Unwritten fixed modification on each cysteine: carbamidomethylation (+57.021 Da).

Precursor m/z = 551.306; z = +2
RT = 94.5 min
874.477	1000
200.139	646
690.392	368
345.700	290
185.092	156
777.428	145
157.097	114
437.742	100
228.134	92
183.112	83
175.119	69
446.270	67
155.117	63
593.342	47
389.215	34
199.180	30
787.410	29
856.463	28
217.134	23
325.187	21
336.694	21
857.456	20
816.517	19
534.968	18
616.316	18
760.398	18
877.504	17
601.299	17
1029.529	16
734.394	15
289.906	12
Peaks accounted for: {"157.097": "internal-PS-CO", "175.119": "y1", "185.092": "internal-PS", "200.139": "a2", "228.134": "b2", "325.187": "b3", "336.694": "y6-H2O(2+)", "345.700": "y6(2+)", "389.215": "y7(2+)", "437.742": "y8(2+)", "446.270": "y4", "593.342": "y5", "601.299": "internal-PSPFTA", "690.392": "y6", "760.398": "y7-NH3", "777.428": "y7", "856.463": "y8-H2O", "857.456": "y8-NH3", "874.477": "y8"}
Proposed peptide: NLPSPFTAVR
P(correct): 0.99
Modified residues: none
Explained intensity: 90%
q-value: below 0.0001
Source protein: Anthranilate synthase component II (trpG, O66825)
Location: 118-127
Observed mass: 1100.597 Da

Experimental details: The sample was prepared from Aquifex aeolicus. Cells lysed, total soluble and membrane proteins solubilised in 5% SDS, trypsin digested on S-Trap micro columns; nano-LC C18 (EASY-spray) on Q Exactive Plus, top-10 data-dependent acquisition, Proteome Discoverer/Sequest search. Sample details: strain: VF5; material: cells; medium: SME mineral medium with H2/CO2 and thiosulfate; time: late exponential phase; extract: soluble fraction. Cleavage enzyme: trypsin. Fragmented by HCD.